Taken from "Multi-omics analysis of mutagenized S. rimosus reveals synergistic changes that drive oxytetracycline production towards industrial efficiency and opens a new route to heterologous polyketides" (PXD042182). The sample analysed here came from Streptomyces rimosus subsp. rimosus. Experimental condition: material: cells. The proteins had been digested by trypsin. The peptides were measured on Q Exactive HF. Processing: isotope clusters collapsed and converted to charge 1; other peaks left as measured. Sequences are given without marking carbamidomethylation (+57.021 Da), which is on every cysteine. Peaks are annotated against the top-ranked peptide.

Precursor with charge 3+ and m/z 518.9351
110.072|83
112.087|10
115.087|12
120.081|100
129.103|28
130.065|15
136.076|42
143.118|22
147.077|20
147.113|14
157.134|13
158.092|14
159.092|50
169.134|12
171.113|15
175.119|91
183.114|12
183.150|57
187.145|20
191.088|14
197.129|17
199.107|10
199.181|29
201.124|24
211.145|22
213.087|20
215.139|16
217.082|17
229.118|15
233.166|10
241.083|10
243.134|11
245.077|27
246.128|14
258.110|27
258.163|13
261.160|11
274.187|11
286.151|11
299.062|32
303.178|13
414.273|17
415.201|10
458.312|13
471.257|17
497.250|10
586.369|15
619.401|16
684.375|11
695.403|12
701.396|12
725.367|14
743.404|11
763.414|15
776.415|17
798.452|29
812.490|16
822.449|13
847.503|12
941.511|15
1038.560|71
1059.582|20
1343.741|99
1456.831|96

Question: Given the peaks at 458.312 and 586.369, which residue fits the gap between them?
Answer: Measured gap 128.057 versus residue mass 128.059: a match to glutamine (Q).

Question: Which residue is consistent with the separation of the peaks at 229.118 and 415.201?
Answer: Measured gap 186.083 versus residue mass 186.079: a match to tryptophan (W).

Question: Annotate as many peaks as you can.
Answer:
175.12 → y1 +R
274.19 → y2 +V
458.31 → y4 +LA
586.37 → y5 +Q
701.40 → y6 +D
798.45 → y7 +P
229.12 → b2 +EV
415.20 → b3 +W
158.09 → y1-17
684.38 → y6-17
201.12 → a2
112.09 → Imm-R-17
159.09 → Imm-W

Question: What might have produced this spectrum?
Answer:
1) EVWVGADPDQLAVR (high)

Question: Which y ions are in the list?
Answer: y1, y2, y4, y5, y6 and y7.

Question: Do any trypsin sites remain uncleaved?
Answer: Zero missed sites.